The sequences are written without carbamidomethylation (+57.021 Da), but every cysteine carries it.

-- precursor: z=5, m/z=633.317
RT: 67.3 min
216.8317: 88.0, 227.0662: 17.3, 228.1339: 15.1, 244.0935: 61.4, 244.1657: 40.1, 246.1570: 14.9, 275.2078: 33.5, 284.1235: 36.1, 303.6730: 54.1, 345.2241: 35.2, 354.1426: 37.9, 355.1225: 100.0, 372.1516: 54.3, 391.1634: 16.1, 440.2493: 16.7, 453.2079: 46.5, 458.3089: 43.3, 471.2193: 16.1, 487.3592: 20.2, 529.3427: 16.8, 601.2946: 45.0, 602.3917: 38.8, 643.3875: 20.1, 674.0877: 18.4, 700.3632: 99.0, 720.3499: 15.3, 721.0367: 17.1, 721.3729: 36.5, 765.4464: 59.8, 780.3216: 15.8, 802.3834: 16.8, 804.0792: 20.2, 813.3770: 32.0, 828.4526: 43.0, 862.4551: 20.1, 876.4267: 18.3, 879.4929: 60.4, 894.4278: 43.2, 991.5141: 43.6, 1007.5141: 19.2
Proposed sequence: QDQVPGETFASHDRIEVYVYKVENNPK
Conf.: 0.90
Chemical formula: C140H212N38O46; Matched intensity: 49%; Cleavages seen: 9 of 26; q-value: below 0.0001; Source protein: Transcription termination/antitermination protein NusA (nusA, A0AAX1K075); Species: Streptococcus mutans; Order not shown by the fragments: Q1-D2, P5-F9, A10-V19, E23-N25, P26-K27
Labelled peaks:
227.0662,b2-NH3
228.1339,internal-QV
244.0935,b2
244.1657,y2
284.1235,internal-PGE
354.1426,b3-H2O
355.1225,b3-NH3
372.1516,b3
453.2079,b4-H2O
471.2193,b4
601.2946,y5
700.3632,y6
721.0367,y18(3+)
721.3729,y18(3+)+i
828.4526,y7
991.5141,y8

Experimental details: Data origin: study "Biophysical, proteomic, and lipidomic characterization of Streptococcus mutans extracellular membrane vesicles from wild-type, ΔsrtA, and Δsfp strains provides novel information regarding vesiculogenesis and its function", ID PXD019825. Species of origin: Streptococcus mutans serotype C. Digestion protease: trypsin. The data come from Q Exactive HF.